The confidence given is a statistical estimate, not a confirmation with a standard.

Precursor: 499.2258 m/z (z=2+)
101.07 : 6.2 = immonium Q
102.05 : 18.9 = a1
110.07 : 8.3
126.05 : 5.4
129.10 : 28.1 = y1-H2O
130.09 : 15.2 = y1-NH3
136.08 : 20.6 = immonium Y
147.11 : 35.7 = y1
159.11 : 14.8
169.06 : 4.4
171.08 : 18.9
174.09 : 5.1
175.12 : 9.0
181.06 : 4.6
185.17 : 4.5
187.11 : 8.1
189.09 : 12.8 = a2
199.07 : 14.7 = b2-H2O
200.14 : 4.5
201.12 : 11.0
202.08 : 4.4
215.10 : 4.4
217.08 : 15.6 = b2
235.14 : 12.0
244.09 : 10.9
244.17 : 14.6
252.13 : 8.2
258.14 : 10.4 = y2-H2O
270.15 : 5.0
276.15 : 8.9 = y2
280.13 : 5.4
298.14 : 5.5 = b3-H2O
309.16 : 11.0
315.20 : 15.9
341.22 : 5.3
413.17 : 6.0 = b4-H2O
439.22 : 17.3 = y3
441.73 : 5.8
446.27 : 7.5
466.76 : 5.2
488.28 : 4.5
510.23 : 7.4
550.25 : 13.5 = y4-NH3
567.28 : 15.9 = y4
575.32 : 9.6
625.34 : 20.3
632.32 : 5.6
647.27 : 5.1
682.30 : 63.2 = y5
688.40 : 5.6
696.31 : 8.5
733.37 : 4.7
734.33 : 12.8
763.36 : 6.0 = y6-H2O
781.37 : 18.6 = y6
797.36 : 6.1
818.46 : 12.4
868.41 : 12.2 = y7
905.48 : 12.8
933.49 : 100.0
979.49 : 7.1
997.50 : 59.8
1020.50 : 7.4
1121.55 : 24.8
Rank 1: ESVDQYEK
Confidence: very high, 99%
Modifications: none; Elemental formula: C42H64N10O18; Calculated mass: 996.4400 Da; Explained intensity: 39%; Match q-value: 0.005; Neutral mass: 996.437 Da; Stretches of unproven order: none

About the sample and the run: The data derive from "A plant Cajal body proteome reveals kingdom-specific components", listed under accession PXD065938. The origin of the sample is Nicotiana benthamiana. Conditions of this sample: material: leaf nuclear fractions and isolated Cajal bodies; extract: fluorescence-activated sorted nuclei and particles, crosslink reversed; method: label-free, Orbitrap Exploris 480, top20 HCD; pooled peak list. Peptides were generated by digestion with trypsin. Processing: isotope clusters collapsed and converted to charge 1; other peaks left as measured.